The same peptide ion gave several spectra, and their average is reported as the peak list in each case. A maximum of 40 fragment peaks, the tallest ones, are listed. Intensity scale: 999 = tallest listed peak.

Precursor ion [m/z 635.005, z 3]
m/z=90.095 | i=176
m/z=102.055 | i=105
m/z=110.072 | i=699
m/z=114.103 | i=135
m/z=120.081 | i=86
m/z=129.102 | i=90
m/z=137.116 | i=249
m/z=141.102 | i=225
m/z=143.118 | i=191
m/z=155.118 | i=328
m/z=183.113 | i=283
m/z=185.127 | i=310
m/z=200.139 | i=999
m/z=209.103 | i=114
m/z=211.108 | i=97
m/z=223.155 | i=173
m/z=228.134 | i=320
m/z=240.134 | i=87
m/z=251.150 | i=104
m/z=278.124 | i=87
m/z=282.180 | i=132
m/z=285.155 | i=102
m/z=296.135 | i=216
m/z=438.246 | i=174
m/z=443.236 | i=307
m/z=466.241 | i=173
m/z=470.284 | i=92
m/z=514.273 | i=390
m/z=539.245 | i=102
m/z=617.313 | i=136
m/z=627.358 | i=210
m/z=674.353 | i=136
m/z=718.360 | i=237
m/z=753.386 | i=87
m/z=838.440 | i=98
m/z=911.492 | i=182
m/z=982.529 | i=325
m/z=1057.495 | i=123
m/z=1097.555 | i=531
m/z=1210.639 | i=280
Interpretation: NIGISAHIDAGK[+8.0142]TTTTER[+10.0083]
Probability: 99%
Mods: a heavy SILAC label on K12 and a heavy SILAC label on R18 | Formula: C66[13C]12H133N19[15N]6O29 | Theoretical neutral mass: 1901.9926 Da | Share of listed intensity explained: 60% | Cleavages seen: 11 of 17 | Residues whose order the peaks leave open: N1-I2, S5-A6, G11-K12, T14-E17
Assignments:
m/z=90.095 | i=176 | id=?
m/z=102.055 | i=105 | id=imm(E)
m/z=110.072 | i=699 | id=imm(H)
m/z=114.103 | i=135 | id=?
m/z=120.081 | i=86 | id=?
m/z=129.102 | i=90 | id=?
m/z=137.116 | i=249 | id=?
m/z=141.102 | i=225 | id=?
m/z=143.118 | i=191 | id=?
m/z=155.118 | i=328 | id=?
m/z=183.113 | i=283 | id=?
m/z=185.127 | i=310 | id=y(1)
m/z=200.139 | i=999 | id=a(2)
m/z=209.103 | i=114 | id=AH internal
m/z=211.108 | i=97 | id=b(2)-NH3
m/z=223.155 | i=173 | id=HI-CO internal
m/z=228.134 | i=320 | id=b(2)
m/z=240.134 | i=87 | id=?
m/z=251.150 | i=104 | id=HI internal
m/z=278.124 | i=87 | id=SAH-H2O internal
m/z=282.180 | i=132 | id=?
m/z=285.155 | i=102 | id=b(3)
m/z=296.135 | i=216 | id=SAH internal
m/z=438.246 | i=174 | id=?
m/z=443.236 | i=307 | id=?
m/z=466.241 | i=173 | id=?
m/z=470.284 | i=92 | id=?
m/z=514.273 | i=390 | id=?
m/z=539.245 | i=102 | id=?
m/z=617.313 | i=136 | id=y(5)
m/z=627.358 | i=210 | id=?
m/z=674.353 | i=136 | id=y(12)++
m/z=718.360 | i=237 | id=y(6)
m/z=753.386 | i=87 | id=y(14)++
m/z=838.440 | i=98 | id=y(16)++
m/z=911.492 | i=182 | id=y(8)
m/z=982.529 | i=325 | id=y(9)
m/z=1057.495 | i=123 | id=?
m/z=1097.555 | i=531 | id=y(10)
m/z=1210.639 | i=280 | id=y(11)

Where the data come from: The biological source of the sample is Escherichia coli. Fragmentation = HCD.